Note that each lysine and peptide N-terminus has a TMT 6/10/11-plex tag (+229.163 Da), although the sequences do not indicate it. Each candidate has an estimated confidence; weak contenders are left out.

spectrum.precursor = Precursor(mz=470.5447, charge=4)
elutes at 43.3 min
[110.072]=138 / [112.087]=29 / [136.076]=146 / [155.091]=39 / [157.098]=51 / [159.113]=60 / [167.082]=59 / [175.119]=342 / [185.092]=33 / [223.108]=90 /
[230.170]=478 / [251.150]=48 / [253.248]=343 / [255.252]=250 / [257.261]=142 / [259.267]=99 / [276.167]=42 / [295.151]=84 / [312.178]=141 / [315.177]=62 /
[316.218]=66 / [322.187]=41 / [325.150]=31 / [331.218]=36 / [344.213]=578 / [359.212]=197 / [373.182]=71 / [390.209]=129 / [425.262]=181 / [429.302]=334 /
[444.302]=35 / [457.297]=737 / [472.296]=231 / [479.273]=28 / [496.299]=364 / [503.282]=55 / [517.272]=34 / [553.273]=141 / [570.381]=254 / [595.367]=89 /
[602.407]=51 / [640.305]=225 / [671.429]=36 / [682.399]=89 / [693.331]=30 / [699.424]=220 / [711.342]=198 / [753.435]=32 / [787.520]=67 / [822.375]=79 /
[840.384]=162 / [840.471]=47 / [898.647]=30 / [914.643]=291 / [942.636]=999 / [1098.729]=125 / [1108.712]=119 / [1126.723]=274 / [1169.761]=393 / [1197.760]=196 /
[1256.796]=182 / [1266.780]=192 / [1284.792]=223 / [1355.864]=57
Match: ELLKPSASVALHR
Estimated confidence: 99%
Not ruled out: none
PTMs: only the fixed ones | Formula: C79[13C]8H149N21[15N]2O22 | Mass error: +2.1 ppm | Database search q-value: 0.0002 | Observed mass: 1878.150 Da | Stretches of unproven order: L3-K4
Fragment ions: 110.07 = Imm-H, 112.09 = Imm-R-NH3, 175.12 = y(1), 230.17 = whole tag, 295.15 = y(2)-NH3, 312.18 = y(2), 322.19 = internal ALH, 331.22 = a(1), 359.21 = b(1), 425.26 = y(3), 444.30 = a(2), 472.30 = b(2), 479.27 = y(4)-NH3, 496.30 = y(4), 595.37 = y(5), 682.40 = y(6), 753.44 = y(7), 840.47 = y(8), 914.64 = a(4), 942.64 = b(4), 1098.73 = a(6), 1108.71 = b(6)-H2O, 1126.72 = b(6), 1169.76 = a(7), 1197.76 = b(7), 1256.80 = a(8), 1266.78 = b(8)-H2O, 1284.79 = b(8)
Apparently also in the isolation window: NILEASYNTR, charge 3, m/z 470.59; its peaks: 276.17 = y(2), 390.21 = y(3), 457.30 = b(2), 553.27 = y(4), 570.38 = b(3), 640.31 = y(5), 699.42 = b(4), 711.34 = y(6), 840.38 = y(7)

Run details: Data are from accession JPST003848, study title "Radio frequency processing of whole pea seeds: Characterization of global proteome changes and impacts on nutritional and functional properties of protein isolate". Origin (species): Lathyrus oleraceus subsp. oleraceus. Yellow pea seeds were treated with radio frequency processing and the protein isolate was analysed by TMT-labelled global proteomics. Runs are fractions of two TMT plexes; the mixed conditions are labelled within each run. The sample: material: seed protein isolate. The protease used was trypsin. Mass spectrometer used: Q Exactive.